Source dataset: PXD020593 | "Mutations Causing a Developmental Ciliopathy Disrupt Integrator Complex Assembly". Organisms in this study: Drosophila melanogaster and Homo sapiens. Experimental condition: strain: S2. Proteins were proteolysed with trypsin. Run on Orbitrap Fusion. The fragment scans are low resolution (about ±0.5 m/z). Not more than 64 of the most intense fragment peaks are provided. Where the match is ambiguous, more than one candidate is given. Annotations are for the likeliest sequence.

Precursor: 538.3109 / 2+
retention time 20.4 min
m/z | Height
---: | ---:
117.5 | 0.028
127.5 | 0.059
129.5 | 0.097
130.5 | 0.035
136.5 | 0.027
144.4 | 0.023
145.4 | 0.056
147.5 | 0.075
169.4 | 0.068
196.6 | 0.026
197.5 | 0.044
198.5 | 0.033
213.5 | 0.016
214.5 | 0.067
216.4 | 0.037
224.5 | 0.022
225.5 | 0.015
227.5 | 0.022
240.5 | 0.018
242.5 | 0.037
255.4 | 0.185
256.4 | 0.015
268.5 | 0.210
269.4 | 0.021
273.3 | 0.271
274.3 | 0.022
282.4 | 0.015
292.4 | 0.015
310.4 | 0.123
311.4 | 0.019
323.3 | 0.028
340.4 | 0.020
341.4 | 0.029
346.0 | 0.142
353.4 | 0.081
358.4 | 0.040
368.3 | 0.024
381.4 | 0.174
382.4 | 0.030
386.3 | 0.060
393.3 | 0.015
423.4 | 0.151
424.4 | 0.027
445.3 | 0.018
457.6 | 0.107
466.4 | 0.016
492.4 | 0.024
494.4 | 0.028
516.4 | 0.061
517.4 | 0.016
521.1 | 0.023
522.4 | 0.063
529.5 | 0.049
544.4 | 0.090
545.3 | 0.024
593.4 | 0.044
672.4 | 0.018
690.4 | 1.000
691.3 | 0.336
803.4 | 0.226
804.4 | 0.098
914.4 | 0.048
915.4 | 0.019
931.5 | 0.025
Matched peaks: 310.4 = y2 +YK, 423.4 = y3 +L, 522.4 = y4 +V, 593.4 = y5 +A, 690.4 = y6 +P, 346.0 = y6++, 803.4 = y7 +L, 273.3 = b3 +GSQ, 386.3 = b4 +L, 255.4 = b3-H2O, 368.3 = b4-H2O, 358.4 = a4, 529.5 = parent-H2O++, 424.4 = y3 13C, 691.3 = y6 13C, 804.4 = y7 13C
Proposed peptides:
- GSQLPAVLYK | 99%
Modified residues: none
Chemical formula: C50H82N12O14
Precursor error: -0.1 ppm
Matched intensity: 58%
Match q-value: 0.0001
Source protein: Integrator complex subunit 4 (IntS4, Q9W3E1)
Residues: 283-292
Species: Drosophila melanogaster
Neutral mass: 1074.607 Da